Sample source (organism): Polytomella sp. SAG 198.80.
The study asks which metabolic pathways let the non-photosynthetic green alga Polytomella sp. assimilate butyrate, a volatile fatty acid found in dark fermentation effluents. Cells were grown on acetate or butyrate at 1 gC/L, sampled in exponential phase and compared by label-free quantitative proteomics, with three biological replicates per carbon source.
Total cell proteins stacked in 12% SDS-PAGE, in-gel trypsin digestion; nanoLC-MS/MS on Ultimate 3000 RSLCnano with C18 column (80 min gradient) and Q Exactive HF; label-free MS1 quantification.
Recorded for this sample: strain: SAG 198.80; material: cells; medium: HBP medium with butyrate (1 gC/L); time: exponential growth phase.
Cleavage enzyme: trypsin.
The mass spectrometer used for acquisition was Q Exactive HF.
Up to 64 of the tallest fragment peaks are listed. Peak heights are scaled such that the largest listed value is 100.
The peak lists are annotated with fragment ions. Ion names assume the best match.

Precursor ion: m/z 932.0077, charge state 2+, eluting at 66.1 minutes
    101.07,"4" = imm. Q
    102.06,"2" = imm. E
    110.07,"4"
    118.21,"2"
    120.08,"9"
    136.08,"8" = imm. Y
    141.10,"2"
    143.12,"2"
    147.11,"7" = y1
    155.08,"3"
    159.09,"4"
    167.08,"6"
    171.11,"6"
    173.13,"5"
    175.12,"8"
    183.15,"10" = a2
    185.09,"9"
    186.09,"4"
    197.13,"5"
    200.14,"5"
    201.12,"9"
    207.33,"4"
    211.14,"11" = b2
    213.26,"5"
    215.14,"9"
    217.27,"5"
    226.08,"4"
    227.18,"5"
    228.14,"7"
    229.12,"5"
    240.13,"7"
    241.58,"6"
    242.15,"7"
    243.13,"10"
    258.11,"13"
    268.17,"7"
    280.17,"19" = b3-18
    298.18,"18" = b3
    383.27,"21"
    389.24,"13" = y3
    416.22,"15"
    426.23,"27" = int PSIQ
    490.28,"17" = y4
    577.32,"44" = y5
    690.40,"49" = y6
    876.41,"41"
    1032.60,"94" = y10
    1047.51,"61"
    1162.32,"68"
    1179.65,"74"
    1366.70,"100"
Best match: LPSIQEYVSGVISTLEK 0.99
Chemical formula: C84H139N19O28
Error: -1.5 ppm
Intensity explained: 37%
Bond coverage: 8 of 16
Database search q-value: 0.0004
Protein match: Uncharacterized protein (PPAR00522_LOCUS17192, A0A7S0VAJ5)
Observed mass: 1862.001 Da